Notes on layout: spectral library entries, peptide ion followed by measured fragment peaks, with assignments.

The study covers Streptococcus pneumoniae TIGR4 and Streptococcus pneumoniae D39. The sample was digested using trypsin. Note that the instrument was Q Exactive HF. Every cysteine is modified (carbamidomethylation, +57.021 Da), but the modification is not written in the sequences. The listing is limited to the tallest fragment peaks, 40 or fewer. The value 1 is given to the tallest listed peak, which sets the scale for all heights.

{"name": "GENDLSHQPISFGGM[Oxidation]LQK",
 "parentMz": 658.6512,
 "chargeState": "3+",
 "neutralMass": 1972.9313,
 "peak_mz": [141.065, 147.113, 159.076, 183.150, 187.072, 207.113, 225.098, 230.075, 257.159, 258.146, 266.125, 275.171, 353.157, 388.260, 466.241, 484.216, 528.310, 581.268, 584.268, 585.336, 586.323, 592.302, 649.340, 650.322, 695.313, 732.393, 753.322, 796.389, 797.403, 819.436, 821.416, 863.359, 864.357, 881.381, 882.370, 883.432, 884.412, 885.438, 1029.569, 1093.554],
 "i": [0.35, 0.15, 0.40, 0.43, 0.38, 0.32, 0.40, 0.22, 0.18, 0.25, 0.33, 0.17, 0.30, 0.20, 0.22, 0.13, 0.16, 0.22, 0.17, 0.60, 0.20, 0.15, 0.69, 0.25, 0.35, 0.25, 0.19, 0.28, 0.13, 1.00, 0.13, 0.14, 0.17, 0.63, 0.35, 0.88, 0.40, 0.13, 0.32, 0.24],
 "ion": ["", "y1", "a2", "", "b2", "", "internal-SH", "internal-ND", "", "y2-NH3", "internal-HQ", "y2", "internal-SHQ", "y3", "internal-LSHQ", "", "", "b11-NH3++", "", "y6-CH4SO", "", "y5", "y6", "", "", "", "b7", "y7", "", "y8-CH4SO", "", "b8-H2O", "b8-NH3", "b8", "", "y8", "", "y16-H2O++", "y10-CH4SO", "y10"]}
Confidence in the match: very high, 99%

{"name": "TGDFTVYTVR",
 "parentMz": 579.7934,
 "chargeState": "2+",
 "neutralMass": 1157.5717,
 "peak_mz": [84.045, 86.097, 113.071, 120.081, 131.081, 141.067, 158.093, 159.077, 173.130, 175.119, 201.124, 202.120, 221.130, 231.111, 235.105, 238.083, 249.122, 256.094, 257.158, 274.109, 275.108, 346.150, 358.213, 364.160, 375.222, 393.180, 403.167, 486.197, 520.282, 521.271, 538.298, 637.366, 639.348, 694.385, 738.414, 740.404, 867.468, 885.479, 886.465, 1000.507],
 "i": [0.04, 0.05, 0.05, 0.39, 0.28, 0.05, 0.05, 0.59, 0.09, 0.32, 0.11, 0.14, 0.11, 0.07, 0.16, 0.06, 0.08, 0.11, 0.10, 1.00, 0.09, 0.05, 0.07, 0.05, 0.20, 0.11, 0.06, 0.06, 0.05, 0.10, 0.81, 0.66, 0.04, 0.06, 0.74, 0.05, 0.06, 0.27, 0.14, 0.10],
 "ion": ["", "", "", "F immonium", "a2", "b2-H2O", "y1-NH3", "b2", "internal-TV-CO", "y1", "internal-TV", "", "internal-FT-CO", "internal-FT-H2O", "", "", "internal-FT", "b3-H2O", "y2-NH3", "", "", "", "", "", "", "", "", "", "", "y4-NH3", "y4", "y5", "", "", "y6", "", "y7-H2O", "y7", "", "y8"]}
Confidence in the match: very high, 99%

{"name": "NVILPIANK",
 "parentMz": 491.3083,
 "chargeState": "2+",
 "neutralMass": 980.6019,
 "peak_mz": [69.658, 70.066, 72.082, 86.097, 88.040, 115.838, 127.086, 129.103, 137.267, 141.103, 156.523, 169.098, 183.148, 186.123, 211.146, 214.119, 261.156, 282.182, 327.204, 332.194, 397.212, 525.317, 542.330, 543.326, 655.407, 768.484],
 "i": [0.04, 0.09, 0.17, 0.25, 0.08, 0.05, 0.10, 0.07, 0.05, 0.12, 0.05, 0.18, 0.10, 1.00, 0.14, 0.40, 0.13, 0.18, 0.07, 0.16, 0.06, 0.06, 0.41, 0.13, 0.12, 0.06],
 "ion": ["", "P immonium", "V immonium", "L/I immonium", "", "", "", "y1-H2O", "", "", "", "", "internal-LP-CO", "a2", "internal-LP", "b2", "y2", "internal-PIA", "b3", "y3", "", "", "y5", "", "", ""]}
Confidence in the match: very high, 99%